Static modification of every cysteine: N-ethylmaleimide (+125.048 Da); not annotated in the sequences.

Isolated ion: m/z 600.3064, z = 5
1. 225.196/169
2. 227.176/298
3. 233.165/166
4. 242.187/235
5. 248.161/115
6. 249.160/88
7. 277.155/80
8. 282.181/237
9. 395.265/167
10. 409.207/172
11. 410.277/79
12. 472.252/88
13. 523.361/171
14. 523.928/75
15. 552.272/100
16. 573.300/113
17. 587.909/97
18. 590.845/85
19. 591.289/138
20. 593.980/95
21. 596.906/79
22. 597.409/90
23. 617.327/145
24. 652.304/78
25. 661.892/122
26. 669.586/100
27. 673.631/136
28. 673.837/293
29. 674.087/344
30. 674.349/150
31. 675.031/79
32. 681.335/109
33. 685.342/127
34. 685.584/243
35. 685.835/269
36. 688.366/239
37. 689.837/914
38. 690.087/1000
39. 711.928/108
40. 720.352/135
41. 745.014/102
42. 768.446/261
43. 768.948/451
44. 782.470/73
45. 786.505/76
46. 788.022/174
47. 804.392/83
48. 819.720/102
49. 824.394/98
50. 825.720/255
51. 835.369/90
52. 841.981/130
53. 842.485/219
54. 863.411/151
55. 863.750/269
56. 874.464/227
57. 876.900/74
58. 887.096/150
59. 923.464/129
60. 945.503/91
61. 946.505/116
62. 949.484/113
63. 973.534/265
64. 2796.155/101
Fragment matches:
| m/z | ion |
|---|---|
| 242.187 | b2 |
| 248.161 | y2 |
| 410.277 | b4 |
| 472.252 | y4 |
| 523.361 | b5 |
| 573.300 | y5 |
| 596.906 | precursor-NH3^5+ |
| 673.631 | y17^3+ |
| 745.014 | y19^3+ |
| 788.022 | y20^3+ |
| 825.720 | y21^3+ |
| 835.369 | y7 |
| 863.411 | y22^3+ |
| 863.750 | y22^3+ M+1 |
| 876.900 | y15^2+ |
| 887.096 | y23^3+ |
Sequence: KIPALLETIHESM(+15.99)LNKAQEDM(+15.99)TSHTK - 0.90
PTMs: oxidation on M13 and oxidation on M21; Elemental formula: C127H213N35O44S2; Monoisotopic mass: 2996.4947 Da; Error: +0.3 ppm; Explained intensity: 20%; Backbone bonds with an ion: 12 of 25; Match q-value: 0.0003; Neutral mass: 2996.496 Da; Order taken from the database: K1-I2, T8-I9, H10-E11, S12-E19, D20-M21, S23-H24, T25-K26
Probably co-isolated: LLVSVAGDGQLK/2 at m/z 600.35, with b2 227.176, y6 617.327, y7 688.366, y9 874.464, y10 973.534

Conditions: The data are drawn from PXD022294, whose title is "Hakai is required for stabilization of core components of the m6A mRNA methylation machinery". The sample material stems from Drosophila melanogaster. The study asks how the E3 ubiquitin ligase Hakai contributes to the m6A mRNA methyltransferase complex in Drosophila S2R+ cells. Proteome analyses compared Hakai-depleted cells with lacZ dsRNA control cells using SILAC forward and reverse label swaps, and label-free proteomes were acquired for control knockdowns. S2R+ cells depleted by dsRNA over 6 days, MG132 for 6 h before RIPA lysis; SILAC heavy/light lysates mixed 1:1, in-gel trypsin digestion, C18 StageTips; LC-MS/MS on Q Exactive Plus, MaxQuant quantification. The sample: strain: S2R+; material: cells; genotype: control knockdown (lacZ dsRNA). Peptides were generated by digestion with trypsin. The instrument in this experiment was Q Exactive Plus; ions were fragmented by HCD.